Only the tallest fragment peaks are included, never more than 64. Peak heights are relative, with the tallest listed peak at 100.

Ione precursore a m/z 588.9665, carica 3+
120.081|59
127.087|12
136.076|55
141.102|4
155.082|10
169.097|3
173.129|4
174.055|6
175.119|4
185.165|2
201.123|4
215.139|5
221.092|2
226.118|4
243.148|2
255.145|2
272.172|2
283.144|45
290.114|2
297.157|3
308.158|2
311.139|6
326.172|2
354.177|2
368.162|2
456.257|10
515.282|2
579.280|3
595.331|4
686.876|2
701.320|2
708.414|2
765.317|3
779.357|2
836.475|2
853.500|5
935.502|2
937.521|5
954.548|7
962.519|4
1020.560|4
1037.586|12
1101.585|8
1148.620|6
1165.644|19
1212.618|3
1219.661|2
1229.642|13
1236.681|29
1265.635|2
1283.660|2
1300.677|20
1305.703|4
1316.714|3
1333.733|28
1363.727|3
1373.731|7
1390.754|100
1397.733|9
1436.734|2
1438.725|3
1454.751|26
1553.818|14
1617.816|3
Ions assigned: y13-64 at 1390.75, F immonium at 120.08, Y immonium at 136.08, a2 at 283.14, y11-64 at 1236.68, y12-64 at 1333.73, y13 at 1454.75, y11 at 1300.68, y10-64 at 1165.64, y14-64 at 1553.82, y10 at 1229.64, y9-64 at 1037.59, int GP-28 at 127.09, int GP at 155.08, y4 at 456.26, y12 at 1397.73, y9 at 1101.59, y8 at 954.55, b2 at 311.14, y8-17 at 937.52, y7 at 853.50, y1 at 175.12, int PA-28 at 141.10, int GPA at 226.12, y5-17 at 595.33, y10-17 at 1212.62, int PA at 169.10, y14 at 1617.82, int PAQ at 297.16, b3 at 368.16, y2-17 at 255.15, y6-17 at 708.41, y2 at 272.17, y13-18 at 1436.73, y11-17 at 1283.66, y7-17 at 836.48, int GPAQ at 354.18, int YG at 221.09
Suggested sequence: FYGPAQM(ox)TQIRPSPR (99%)
Chemical formula: C78H121N23O22S
Theoretical neutral mass: 1763.8777 Da
Matched intensity: 87%
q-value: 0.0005
Residues the ladder does not order: Q9-R11, P12-S13

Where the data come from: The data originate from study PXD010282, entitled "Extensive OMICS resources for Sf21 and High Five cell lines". Species listed for the study: Spodoptera frugiperda and Trichoplusia ni. Sample details: strain: Sf21; material: cells; extract: tryptic peptides, high pH reversed-phase prefractionated; method: MaxQuant Andromeda peak list, HCD FTMS. Proteins were subjected to digestion with trypsin. Processing: isotope clusters collapsed and converted to charge 1; other peaks left as measured.